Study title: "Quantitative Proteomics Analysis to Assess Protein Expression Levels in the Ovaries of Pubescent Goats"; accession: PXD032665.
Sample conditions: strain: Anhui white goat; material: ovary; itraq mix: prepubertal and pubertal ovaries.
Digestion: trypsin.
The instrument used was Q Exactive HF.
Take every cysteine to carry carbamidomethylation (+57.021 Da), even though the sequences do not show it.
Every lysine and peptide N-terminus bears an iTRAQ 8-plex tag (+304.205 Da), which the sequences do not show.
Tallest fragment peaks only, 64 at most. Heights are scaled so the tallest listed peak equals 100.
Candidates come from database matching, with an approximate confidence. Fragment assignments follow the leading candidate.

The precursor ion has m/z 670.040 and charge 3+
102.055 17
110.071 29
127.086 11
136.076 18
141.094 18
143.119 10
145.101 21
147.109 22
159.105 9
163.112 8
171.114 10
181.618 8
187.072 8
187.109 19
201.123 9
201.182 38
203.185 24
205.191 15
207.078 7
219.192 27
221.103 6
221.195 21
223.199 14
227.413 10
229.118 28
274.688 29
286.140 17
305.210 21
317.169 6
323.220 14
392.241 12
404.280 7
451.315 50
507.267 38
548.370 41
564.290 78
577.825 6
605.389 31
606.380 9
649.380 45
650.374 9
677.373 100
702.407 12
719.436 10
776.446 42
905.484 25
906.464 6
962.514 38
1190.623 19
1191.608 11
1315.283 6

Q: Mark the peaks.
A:
451.315	y1
548.370	y2
274.688	y2++
605.389	y3
719.436	y4
392.241	b1
507.267	b2
564.290	b3
677.373	b4
776.446	b5
905.484	b6
962.514	b7
1190.623	b9
702.407	y4-NH3
649.380	a4
187.072	int. EG
201.123	int. VE-CO
229.118	int. VE
286.140	int. DGI
102.055	E immonium
305.210	cleaved tag

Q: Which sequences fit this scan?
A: SDGIVEGIDVNGPK
Confidence: high, 99%
Close rivals: none found

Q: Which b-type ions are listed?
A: b1, b2, b3, b4, b5, b6, b7 and b9.

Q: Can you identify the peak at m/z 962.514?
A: The ion b7 gives the peak at m/z 962.514; it corresponds to the first 7 residues (SDGIVEG), charge 1+.